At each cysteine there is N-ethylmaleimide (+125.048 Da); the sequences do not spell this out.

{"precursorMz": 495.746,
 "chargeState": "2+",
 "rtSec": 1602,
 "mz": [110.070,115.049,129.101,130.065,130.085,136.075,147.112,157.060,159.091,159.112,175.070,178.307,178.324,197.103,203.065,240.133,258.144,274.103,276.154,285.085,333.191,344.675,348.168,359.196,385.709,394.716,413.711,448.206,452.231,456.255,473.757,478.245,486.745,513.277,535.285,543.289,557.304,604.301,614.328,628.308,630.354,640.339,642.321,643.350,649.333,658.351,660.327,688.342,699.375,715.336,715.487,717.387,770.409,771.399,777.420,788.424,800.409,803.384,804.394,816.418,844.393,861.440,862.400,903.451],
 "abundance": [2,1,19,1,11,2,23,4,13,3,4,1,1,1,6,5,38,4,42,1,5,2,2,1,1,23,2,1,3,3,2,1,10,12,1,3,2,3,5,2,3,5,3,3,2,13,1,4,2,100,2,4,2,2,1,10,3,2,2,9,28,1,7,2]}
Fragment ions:
y1	147.112
y2	276.154
y4	448.206
y5	604.301
y6	717.387
y6²⁺	359.196
y7	788.424
y7²⁺	394.716
y8	903.451
y8²⁺	452.231
b2	203.065
b3	274.103
b5	543.289
b7	715.336
b8	844.393
y1-H2O	129.101
y1-NH3	130.085
y2-H2O	258.144
y6-H2O	699.375
y7-H2O	770.409
y7-NH3	771.399
y7-H2O²⁺	385.709
a2	175.070
precursor-H2O²⁺	486.745
DALR internal	456.255
Call: SDALRGDEK
Assignment confidence: 99%
Other possibilities: none close
Formula: C39H67N13O17; Bond coverage: 7 of 8; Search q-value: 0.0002; Observed mass: 989.477 Da

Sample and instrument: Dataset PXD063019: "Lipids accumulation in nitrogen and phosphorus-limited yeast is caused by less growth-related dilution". The study's record names Yarrowia lipolytica and Rhodotorula toruloides. Sample details: strain: IFO0880; material: cells; method: label-free data-dependent acquisition, Orbitrap Fusion Lumos. The protease used was trypsin. Fragmentation | HCD.